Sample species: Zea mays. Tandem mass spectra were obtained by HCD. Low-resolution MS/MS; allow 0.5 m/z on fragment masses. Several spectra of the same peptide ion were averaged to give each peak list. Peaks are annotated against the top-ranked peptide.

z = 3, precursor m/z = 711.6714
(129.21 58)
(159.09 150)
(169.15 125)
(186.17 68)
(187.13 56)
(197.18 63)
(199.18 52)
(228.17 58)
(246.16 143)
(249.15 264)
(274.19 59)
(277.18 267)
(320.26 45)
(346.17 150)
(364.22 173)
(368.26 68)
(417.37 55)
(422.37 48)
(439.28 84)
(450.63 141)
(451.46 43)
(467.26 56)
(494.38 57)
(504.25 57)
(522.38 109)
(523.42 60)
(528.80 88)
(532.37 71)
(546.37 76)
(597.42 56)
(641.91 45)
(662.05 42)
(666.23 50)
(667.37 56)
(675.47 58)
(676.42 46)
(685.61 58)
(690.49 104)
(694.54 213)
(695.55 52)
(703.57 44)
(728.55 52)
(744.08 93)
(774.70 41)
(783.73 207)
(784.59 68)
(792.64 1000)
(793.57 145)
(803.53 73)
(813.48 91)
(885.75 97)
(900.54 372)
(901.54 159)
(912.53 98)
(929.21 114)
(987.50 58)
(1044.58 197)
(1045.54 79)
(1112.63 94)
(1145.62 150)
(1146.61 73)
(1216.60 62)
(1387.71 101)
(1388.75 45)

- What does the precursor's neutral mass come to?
  Evaluating 3 × (m/z − 1.00728) gives 2131.992 Da.

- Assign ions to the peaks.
  417.37 [y(4)], 546.37 [y(5)], 675.47 [y(6)], 900.54 [y(9)], 987.50 [y(10)], 494.38 [y(10) 2+], 1044.58 [y(11)], 1145.62 [y(12)], 1216.60 [y(13)], 744.08 [y(16) 2+], 792.64 [y(17) 2+], 528.80 [y(17) 3+], 885.75 [y(18) 2+], 929.21 [y(19) 2+], 277.18 [b(2)], 364.22 [b(3)], 1146.61 [b(11)], 129.21 [y(1)-H2O], 186.17 [y(2)-H2O], 346.17 [b(3)-H2O], 532.37 [b(4)-H2O], 249.15 [a(2)], 694.54 [y(15) 2+ or b(14) 2+], 1387.71 [y(15) or b(14)], 159.09 [immonium W], 901.54 [y(9) 13C], 1045.54 [y(11) 13C]

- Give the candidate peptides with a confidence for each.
  FESWPVGNATGSPGAEEGRGK (firm)

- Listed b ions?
  b2, b3 and b11.

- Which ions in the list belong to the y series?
  y4, y5, y6, y9, y10, y11, y12, y13, y16, y17, y18 and y19.

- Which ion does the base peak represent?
  m/z 792.64 is identified as y(17) 2+, representing the last 17 residues (PVGNATGSPGAEEGRGK), charge 2+.

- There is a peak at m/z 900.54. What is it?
  The signal at m/z 900.54 corresponds to y(9), namely the last 9 residues (PGAEEGRGK), charge 1+.